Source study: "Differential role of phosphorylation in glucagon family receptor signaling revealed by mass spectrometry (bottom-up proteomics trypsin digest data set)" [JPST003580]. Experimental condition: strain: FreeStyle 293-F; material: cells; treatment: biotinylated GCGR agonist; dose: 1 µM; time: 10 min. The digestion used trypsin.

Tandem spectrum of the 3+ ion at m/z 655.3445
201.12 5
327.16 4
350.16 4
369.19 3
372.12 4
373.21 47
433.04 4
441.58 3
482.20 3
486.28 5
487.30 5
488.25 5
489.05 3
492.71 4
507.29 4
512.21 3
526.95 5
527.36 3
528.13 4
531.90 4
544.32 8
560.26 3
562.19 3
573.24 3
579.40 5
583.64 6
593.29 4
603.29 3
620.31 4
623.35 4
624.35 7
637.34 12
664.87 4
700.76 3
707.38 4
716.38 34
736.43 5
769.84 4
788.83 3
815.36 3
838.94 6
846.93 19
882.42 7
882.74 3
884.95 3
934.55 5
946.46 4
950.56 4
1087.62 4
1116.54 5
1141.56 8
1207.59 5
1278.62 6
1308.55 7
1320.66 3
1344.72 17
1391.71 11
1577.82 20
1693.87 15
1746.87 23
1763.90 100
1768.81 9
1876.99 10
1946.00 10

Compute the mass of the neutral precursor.
Taking the proton mass 1.00728 off the m/z and then multiplying by 3 gives 1963.012 Da.

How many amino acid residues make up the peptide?
Number of residues: 18.

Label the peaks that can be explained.
1763.90 y16; 373.21 y3; 716.38 y13++; 1746.87 y16-NH3; 846.93 y15++; 1344.72 y12; 637.34 y11++; 1876.99 y17; 544.32 y9++; 486.28 y4; 736.43 y6; 201.12 b2; 623.35 y5; 1087.62 y9; 950.56 y8; 707.38 y13-H2O++

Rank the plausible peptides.
SLANFSAGEHTILHLPEK, 0.99